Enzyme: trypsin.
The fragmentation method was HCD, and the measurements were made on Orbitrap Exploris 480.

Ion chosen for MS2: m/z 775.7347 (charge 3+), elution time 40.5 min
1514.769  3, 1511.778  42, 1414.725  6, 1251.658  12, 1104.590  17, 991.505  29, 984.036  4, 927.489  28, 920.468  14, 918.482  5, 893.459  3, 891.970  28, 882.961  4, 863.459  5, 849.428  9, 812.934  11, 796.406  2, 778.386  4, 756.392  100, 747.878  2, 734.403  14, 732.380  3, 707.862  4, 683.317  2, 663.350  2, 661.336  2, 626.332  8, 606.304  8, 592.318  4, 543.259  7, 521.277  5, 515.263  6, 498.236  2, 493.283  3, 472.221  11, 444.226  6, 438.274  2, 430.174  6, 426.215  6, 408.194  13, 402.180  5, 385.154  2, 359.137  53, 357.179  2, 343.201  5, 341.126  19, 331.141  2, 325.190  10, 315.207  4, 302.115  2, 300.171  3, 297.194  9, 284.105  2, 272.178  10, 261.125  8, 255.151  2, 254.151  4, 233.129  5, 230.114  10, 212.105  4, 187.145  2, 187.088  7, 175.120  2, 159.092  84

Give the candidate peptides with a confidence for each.
* GDWIAGTIPYFIAADKGGMVSR (0.99)

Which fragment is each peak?
175.120 -> y1, 606.304 -> y6, 734.403 -> y7, 849.428 -> y8, 920.468 -> y9, 991.505 -> y10, 1104.590 -> y11, 1251.658 -> y12, 626.332 -> y12^2+, 1414.725 -> y13, 707.862 -> y13^2+, 1511.778 -> y14, 756.392 -> y14^2+, 812.934 -> y15^2+, 863.459 -> y16^2+, 891.970 -> y17^2+, 927.489 -> y18^2+, 984.036 -> y19^2+, 359.137 -> b3, 472.221 -> b4, 543.259 -> b5, 747.878 -> y14-NH3^2+, 882.961 -> y17-H2O^2+, 918.482 -> y18-H2O^2+, 341.126 -> b3-H2O, 683.317 -> b7-H2O, 796.406 -> b8-H2O, 893.459 -> b9-H2O, 331.141 -> a3, 444.226 -> a4, 515.263 -> a5, 212.105 -> internal-AGT-H2O, 230.114 -> internal-AGT, 233.129 -> internal-PY-CO, 261.125 -> internal-PY, 272.178 -> internal-WI-CO, 300.171 -> internal-WI, 302.115 -> internal-DW, 343.201 -> internal-IAGT, 408.194 -> internal-PYF, 521.277 -> internal-IPYF, 592.318 -> internal-PYFIA, 663.350 -> internal-PYFIAA, 159.092 -> immonium W

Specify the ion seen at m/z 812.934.
The identity of the m/z 812.934 peak is y15^2+: the last 15 residues (IPYFIAADKGGMVSR), charge 2+.